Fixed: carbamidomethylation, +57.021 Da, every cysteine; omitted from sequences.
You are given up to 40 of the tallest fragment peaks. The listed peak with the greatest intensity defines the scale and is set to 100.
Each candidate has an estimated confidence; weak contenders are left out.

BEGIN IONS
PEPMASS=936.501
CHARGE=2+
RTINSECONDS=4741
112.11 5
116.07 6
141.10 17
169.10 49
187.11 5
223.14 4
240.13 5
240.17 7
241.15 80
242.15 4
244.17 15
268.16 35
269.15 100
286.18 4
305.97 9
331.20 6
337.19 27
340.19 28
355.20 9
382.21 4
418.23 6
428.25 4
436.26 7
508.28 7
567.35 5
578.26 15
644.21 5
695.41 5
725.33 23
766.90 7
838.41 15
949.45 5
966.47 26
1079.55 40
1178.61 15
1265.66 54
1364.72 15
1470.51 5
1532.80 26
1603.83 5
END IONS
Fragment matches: 141.10 -> int AP-CO | 169.10 -> int AP | 187.11 -> int VS | 240.13 -> int APA | 241.15 -> a2 | 244.17 -> y2 | 268.16 -> int PAV | 269.15 -> b2 | 286.18 -> int VSV | 331.20 -> y3 | 340.19 -> b3 | 355.20 -> int PAVS | 418.23 -> y4 | 428.25 -> int SVLQ | 508.28 -> b5 | 567.35 -> int PAVSVL | 578.26 -> y5 | 725.33 -> y6 | 766.90 -> y14(2+) | 838.41 -> y7 | 949.45 -> y8-NH3 | 966.47 -> y8 | 1079.55 -> y9 | 1178.61 -> y10 | 1265.66 -> y11 | 1364.72 -> y12 | 1532.80 -> y14 | 1603.83 -> y15
Best match: (+26.02)-ELAPAVSVLQLFCSSPK (prob. 90%)
Modifications: an acetaldehyde adduct on the N-terminus
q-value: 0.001
Observed mass: 1870.987 Da
Order taken from the database: E1-L2, P4-A5, P16-K17

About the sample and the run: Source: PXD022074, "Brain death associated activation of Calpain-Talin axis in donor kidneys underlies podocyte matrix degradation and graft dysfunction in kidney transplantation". organism=Homo sapiens. Protease for the digest: trypsin. MS/MS acquired on Q Exactive HF.